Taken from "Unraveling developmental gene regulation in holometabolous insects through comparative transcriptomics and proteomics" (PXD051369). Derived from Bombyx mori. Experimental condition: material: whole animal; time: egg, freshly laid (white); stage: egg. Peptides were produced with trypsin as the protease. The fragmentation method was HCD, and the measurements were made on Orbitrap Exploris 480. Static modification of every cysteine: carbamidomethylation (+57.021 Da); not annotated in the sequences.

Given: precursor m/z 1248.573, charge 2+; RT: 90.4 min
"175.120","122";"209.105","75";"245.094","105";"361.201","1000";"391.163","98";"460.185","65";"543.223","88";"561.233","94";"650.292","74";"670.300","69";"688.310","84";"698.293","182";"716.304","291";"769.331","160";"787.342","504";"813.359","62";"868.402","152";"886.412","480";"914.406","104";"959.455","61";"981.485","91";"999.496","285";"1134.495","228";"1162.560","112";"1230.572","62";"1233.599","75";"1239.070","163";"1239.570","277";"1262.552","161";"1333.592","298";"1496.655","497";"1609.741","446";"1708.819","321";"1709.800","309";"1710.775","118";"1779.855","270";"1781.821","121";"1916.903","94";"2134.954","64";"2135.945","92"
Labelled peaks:
361.201	y2
1496.655	y12
1609.741	y13
1708.819	y14
1333.592	y11
1239.570	p-H2O^2
1779.855	y15
1134.495	y9
1262.552	y10
175.120	y1
914.406	y7
1916.903	y16
2135.945	b19
209.105	internal HA
650.292	y5
813.359	y6
Likeliest peptide: (carb)-YGQSTHAVIYAQGYTYSSDWR - 0.75
Observed mass: 2495.131 Da